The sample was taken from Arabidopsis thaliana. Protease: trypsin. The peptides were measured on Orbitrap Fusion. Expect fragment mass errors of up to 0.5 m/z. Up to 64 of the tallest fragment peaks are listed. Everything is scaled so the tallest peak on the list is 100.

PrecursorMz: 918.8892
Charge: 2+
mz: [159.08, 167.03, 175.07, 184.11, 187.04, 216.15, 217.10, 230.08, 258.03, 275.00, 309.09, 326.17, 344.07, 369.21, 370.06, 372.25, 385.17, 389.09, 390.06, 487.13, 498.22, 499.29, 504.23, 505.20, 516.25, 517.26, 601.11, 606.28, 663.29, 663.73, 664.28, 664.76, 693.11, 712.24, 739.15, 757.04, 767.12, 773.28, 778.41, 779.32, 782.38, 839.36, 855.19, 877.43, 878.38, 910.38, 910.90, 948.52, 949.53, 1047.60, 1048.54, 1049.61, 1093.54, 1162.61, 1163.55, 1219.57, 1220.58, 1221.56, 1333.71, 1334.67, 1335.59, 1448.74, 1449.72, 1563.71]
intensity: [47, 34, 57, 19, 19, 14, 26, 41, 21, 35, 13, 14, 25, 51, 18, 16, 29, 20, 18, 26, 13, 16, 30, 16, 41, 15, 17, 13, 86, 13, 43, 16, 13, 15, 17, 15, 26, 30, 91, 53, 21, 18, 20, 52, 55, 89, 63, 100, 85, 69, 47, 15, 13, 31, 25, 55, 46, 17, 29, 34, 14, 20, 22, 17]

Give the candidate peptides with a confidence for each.
C[Carbamidomethyl]NNDNGDVAVDFFH[Carbamidomethyl]R, 90%

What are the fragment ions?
{"y(1)+": 175.07, "y(2)+": 369.21, "y(3)+": 516.25, "y(4)+": 663.29, "y(5)+": 778.41, "y(6)+": 877.43, "y(7)+": 948.52, "y(8)+": 1047.60, "y(9)+": 1162.61, "y(10)+": 1219.57, "y(11)+": 1333.71, "y(12)+": 1448.74, "y(14)++": 839.36, "b(2)+": 275.00, "b(3)+": 389.09, "b(4)+": 504.23, "y(3)-H2O+": 498.22, "y(3)-NH3+": 499.29, "b(2)-NH3+": 258.03, "b(3)-NH3+": 372.25, "b(4)-NH3+": 487.13, "b(5)-NH3+": 601.11, "parent-H2O++": 910.38, "y(2)+ isotope": 370.06, "y(3)+ isotope": 517.26, "y(5)+ isotope": 779.32, "y(8)+ isotope": 1048.54, "y(9)+ isotope": 1163.55, "y(10)+ isotope": 1220.58, "y(12)+ isotope": 1449.72}

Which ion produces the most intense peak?
It is y(7)+ at m/z 948.52: the last 7 residues (AVDFFHR), charge 1+.

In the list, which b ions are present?
b2, b3 and b4.

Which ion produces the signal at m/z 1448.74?
The annotation at m/z 1448.74 is y(12)+, which stands for the last 12 residues (DNGDVAVDFFHR), charge 1+.

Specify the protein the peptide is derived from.
Beta-glucosidase 23 (BGLU23, Q9SR37), residues 80 to 94 (not unique: other genes encoding it, 2).